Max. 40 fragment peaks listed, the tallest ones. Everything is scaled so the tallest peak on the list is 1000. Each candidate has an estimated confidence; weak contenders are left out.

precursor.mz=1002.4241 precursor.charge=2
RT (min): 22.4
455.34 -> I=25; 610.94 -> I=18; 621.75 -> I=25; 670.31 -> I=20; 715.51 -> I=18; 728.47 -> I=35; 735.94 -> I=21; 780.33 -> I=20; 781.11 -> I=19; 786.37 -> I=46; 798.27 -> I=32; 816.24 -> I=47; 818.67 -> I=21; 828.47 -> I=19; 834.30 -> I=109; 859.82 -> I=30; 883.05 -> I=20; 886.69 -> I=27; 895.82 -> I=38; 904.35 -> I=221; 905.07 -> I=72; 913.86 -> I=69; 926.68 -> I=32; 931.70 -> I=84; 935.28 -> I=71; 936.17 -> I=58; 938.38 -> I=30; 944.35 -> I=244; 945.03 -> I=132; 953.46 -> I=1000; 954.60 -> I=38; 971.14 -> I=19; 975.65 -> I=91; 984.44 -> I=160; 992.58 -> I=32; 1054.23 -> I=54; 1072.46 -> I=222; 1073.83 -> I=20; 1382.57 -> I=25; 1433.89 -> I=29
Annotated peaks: 455.34 y5; 975.65 y9; 1072.46 y10 +P; 735.94 y14++; 786.37 y15++ +T; 1382.57 b13; 780.33 y8-H3PO4; 834.30 b9-H3PO4; 904.35 a9; 953.46 prec-H3PO4++
Call: TSEDTSSGS(ph)PPKKS(ph)PGGPK
ID confidence: 45%
Also possible: TSEDTS(ph)SGSPPKKS(ph)PGGPK (15%); TSEDTSS(ph)GSPPKKS(ph)PGGPK (10%); TSEDTS(ph)SGS(ph)PPKKSPGGPK (5%); anything else (25%)

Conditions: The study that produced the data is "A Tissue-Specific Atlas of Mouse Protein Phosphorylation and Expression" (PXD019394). The analysed material came from Mus musculus. Conditions of this sample: run type: fraction series; material: testis; extract: phosphopeptides, SCX-IMAC enrichment; fraction: 10. Proteolytic enzyme: trypsin. The mass spectrometer used was LTQ Orbitrap, with CID as the fragmentation method. Fragment m/z values are accurate only to about 0.5.